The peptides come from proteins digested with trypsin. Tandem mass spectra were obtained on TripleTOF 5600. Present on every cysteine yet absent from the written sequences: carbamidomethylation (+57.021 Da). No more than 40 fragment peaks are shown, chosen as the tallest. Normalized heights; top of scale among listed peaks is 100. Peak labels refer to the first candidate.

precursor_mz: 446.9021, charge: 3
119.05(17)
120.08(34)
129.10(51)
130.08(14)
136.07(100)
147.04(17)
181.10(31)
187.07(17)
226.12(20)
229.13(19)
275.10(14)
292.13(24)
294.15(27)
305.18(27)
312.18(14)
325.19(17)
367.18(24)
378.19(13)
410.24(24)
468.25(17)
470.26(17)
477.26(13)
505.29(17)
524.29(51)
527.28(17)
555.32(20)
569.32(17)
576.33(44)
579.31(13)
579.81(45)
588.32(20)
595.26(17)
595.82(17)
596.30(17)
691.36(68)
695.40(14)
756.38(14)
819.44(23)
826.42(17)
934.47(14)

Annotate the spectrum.
129.10 [y1-H2O]; 130.08 [y1-NH3]; 136.07 [imm. Y]; 187.07 [int. DA]; 275.10 [b2-NH3]; 292.13 [b2]; 305.18 [y3]; 410.24 [y8 2+]; 505.29 [y5]; 524.29 [y10 2+]; 576.33 [y6]; 579.31 [y11-H2O 2+]; 579.81 [y11-NH3 2+]; 588.32 [y11 2+]; 691.36 [y7]; 819.44 [y8]; 934.47 [y9]

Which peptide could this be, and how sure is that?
{"YQLDKDASISAK": 0.99}

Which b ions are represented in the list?
b2.